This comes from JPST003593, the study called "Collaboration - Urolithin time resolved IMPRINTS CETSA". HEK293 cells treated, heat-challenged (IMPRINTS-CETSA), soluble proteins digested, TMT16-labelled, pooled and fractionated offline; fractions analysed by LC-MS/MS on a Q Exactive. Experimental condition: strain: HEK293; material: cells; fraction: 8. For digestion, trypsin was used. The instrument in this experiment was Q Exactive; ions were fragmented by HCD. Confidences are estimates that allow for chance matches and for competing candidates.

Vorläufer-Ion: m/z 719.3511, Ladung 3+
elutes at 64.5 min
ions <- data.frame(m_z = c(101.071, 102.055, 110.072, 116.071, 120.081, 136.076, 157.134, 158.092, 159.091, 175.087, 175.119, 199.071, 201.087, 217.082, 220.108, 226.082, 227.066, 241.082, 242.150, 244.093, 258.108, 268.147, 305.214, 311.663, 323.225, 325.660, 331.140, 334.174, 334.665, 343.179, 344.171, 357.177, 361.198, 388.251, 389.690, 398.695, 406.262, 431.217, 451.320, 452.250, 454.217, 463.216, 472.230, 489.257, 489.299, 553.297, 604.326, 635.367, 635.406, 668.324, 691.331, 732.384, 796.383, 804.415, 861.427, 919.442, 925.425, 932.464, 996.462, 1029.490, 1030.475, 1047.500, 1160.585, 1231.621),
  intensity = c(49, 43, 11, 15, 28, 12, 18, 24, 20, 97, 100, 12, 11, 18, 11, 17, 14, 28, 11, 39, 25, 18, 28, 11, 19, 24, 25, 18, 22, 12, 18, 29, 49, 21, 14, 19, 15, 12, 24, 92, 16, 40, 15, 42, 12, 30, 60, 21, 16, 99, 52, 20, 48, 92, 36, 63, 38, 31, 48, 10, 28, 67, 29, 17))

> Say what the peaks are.
175.119: y1 | 361.198: y2 | 489.257: y3 | 691.331: y4 | 804.415: y5 | 919.442: y6 | 1047.500: y7 | 1160.585: y8 | 1231.621: y9 | 452.250: b1 | 553.297: b2 | 668.324: b3 | 796.383: b4 | 925.425: b5 | 996.462: b6 | 158.092: y1-NH3 | 344.171: y2-NH3 | 472.230: y3-NH3 | 1029.490: y7-H2O | 1030.475: y7-NH3 | 489.299: b2-CH4SO | 604.326: b3-CH4SO | 732.384: b4-CH4SO | 861.427: b5-CH4SO | 932.464: b6-CH4SO | 199.071: int TD-H2O | 201.087: int EA | 217.082: int TD | 242.150: int IQ | 244.093: int DQ | 258.108: int QE | 331.140: int W[Oxidation]Q | 357.177: int IQD | 101.071: imm(Q) | 102.055: imm(E) | 159.091: imm(W) | 305.214: whole tag

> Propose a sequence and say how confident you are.
[TMTpro]-M[Oxidation]TDQEAIQDLW[Oxidation]QWR
Confidence in the match: 0.90
Alternative assignments: none